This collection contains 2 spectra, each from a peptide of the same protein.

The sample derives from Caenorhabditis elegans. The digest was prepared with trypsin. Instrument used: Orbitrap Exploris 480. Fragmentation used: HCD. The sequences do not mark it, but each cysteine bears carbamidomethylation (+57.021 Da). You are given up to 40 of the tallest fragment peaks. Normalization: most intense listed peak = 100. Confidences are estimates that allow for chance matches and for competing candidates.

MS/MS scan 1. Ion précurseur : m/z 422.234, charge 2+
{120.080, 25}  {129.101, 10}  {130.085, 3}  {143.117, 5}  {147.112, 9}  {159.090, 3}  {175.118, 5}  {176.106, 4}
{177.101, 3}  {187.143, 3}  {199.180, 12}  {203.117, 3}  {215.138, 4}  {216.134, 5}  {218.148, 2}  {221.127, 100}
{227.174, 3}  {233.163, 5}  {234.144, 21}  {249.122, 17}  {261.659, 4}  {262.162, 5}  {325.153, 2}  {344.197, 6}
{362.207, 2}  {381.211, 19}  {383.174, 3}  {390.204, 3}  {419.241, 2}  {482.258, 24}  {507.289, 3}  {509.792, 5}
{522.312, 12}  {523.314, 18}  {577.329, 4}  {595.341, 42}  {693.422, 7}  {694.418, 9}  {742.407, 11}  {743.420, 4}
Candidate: TFITFSK
Reliability: secure
Not ruled out: none found
Fragment assignments: F immonium = 120.080 | y1-H2O = 129.101 | y1-NH3 = 130.085 | y1 = 147.112 | IT-CO internal = 187.143 | IT internal = 215.138 | y2-H2O = 216.134 | a2 = 221.127 | y2 = 234.144 | b2 = 249.122 | b3-H2O = 344.197 | b3 = 362.207 | y3 = 381.211 | y4 = 482.258 | y5-H2O = 577.329 | y5 = 595.341 | y6 = 742.407

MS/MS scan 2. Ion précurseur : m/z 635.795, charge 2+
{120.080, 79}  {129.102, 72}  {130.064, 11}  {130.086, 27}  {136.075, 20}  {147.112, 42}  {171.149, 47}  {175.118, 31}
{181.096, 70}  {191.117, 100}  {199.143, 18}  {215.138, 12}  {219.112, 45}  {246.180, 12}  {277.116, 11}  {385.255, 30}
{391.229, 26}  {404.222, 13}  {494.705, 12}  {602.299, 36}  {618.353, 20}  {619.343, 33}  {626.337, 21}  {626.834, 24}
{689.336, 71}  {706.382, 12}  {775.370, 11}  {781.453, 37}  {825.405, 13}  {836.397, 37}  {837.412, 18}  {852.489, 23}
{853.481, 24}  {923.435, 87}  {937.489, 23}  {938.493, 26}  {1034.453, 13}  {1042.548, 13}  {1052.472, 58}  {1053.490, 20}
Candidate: AFESFSGCPIR
Reliability: secure
Not ruled out: none found
Fragment assignments: F immonium = 120.080 | y1 = 175.118 | a2 = 191.117 | b2 = 219.112 | FE internal = 277.116 | y3 = 385.255 | y5 = 602.299 | y6 = 689.336 | y7 = 836.397 | y8 = 923.435 | y9-H2O = 1034.453 | y9 = 1052.472

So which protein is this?
BTAF (TBP-associated factor) homolog (btf-1, G5EF07).